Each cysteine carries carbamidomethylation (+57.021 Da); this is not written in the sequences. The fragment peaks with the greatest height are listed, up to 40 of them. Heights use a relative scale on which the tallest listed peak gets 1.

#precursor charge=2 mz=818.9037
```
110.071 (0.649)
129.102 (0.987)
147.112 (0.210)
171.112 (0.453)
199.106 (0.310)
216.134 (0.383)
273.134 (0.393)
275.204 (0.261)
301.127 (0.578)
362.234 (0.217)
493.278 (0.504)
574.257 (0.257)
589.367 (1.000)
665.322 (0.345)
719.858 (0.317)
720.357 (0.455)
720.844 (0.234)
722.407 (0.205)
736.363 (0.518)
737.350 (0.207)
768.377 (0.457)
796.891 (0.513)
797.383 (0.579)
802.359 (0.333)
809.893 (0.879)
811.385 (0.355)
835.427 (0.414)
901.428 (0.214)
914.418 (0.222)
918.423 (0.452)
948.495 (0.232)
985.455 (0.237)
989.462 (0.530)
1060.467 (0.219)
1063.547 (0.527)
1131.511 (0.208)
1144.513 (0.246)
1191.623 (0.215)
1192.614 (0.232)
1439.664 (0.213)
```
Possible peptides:
#1 TPSCKDIVAGDMSKK | 0.99
Modified residues: only the fixed ones
Elemental formula: C67H117N19O24S2
Monoisotopic mass: 1635.7960 Da
Error: -1.9 ppm
Explained intensity: 57%
Source protein: Lymphocyte-specific protein 1 (LSP1, P33241)
Taxon: Homo sapiens
Observed mass: 1635.793 Da
Order not shown by the fragments: S3-C4, G10-D11
Peak identities:
y1 +K	147.112
y2 +K	275.204
y3 +S	362.234
y4 +M	493.278
y6 +GD	665.322
y7 +A	736.363
y8 +V	835.427
y9 +I	948.495
y10 +D	1063.547
y11 +K	1191.623
y13^2+ +SC	719.858
y14^2+ +P	768.377
b2 +TP	199.106
b5 +SCK	574.257
b7 +DI	802.359
b8 +V	901.428
b11 +AGD	1144.513
y1-18	129.102
b14-17^2+	737.350
a2	171.112
parent-18^2+	809.893
internal SK	216.134
y13^2+ M+1	720.357

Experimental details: The sample material stems from Homo sapiens. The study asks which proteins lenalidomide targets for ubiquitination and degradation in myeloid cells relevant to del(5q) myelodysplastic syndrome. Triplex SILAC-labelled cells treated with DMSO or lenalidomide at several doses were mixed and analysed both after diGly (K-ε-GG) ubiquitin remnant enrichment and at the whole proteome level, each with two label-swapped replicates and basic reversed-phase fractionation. The sample: extract: whole proteome; method: triplex SILAC (light/medium/heavy), basic reversed-phase fractionation, Q Exactive; silac mix: light lenalidomide 1 uM, medium lenalidomide 10 uM, heavy DMSO; fraction: 17. Proteolysis was carried out with trypsin. Fragment ions were generated by HCD.